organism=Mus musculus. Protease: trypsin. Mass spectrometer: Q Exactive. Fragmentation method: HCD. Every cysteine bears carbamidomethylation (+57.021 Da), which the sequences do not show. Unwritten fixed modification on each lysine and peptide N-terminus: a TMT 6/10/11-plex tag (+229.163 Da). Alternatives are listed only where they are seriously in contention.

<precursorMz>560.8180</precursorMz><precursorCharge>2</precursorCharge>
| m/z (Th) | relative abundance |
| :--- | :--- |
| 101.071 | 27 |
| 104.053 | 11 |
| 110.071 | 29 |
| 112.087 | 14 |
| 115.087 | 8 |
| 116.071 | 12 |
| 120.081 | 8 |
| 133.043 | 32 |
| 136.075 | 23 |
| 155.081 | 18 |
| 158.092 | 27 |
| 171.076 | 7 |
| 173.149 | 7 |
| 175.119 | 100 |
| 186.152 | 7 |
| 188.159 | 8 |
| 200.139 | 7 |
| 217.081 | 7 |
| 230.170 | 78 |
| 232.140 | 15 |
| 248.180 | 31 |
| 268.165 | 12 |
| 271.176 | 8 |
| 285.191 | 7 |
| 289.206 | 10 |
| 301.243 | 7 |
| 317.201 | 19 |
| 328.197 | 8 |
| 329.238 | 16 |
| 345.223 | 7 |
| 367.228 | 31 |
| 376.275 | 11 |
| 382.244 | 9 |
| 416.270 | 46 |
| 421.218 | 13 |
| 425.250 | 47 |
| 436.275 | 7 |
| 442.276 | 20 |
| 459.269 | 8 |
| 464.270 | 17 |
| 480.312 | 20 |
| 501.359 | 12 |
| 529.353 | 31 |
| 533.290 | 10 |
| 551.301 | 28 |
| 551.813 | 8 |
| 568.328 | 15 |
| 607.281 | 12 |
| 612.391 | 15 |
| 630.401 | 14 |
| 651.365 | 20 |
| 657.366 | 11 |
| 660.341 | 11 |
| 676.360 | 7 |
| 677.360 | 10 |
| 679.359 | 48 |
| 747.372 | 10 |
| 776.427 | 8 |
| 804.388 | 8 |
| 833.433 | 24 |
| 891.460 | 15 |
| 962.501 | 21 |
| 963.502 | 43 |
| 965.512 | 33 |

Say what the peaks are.
y1 +R 175.119 | y3 +GL 345.223 | y4 +P 442.276 | y6 +SQ 657.366 | b1 +S 317.201 | b2 +F 464.270 | b3 +S 551.301 | b4 +Q 679.359 | b6 +PG 833.433 | y1-NH3 158.092 | y2-NH3 271.176 | y3-NH3 328.197 | y4-NH3 425.250 | b3-H2O 533.290 | a1 289.206 | a2 436.275 | a4 651.365 | prec-H2O²⁺ 551.813 | int(PGL) 268.165 | immonium Q 101.071 | immonium R-NH3 112.087 | immonium F 120.081 | cleaved tag 230.170

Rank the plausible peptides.
SFSQPGLR (0.99)

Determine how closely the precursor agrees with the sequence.
Error in ppm: -2.2 (calculated m/z 560.8193).

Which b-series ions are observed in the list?
b1, b2, b3, b4 and b6.

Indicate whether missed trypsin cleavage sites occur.
It has none.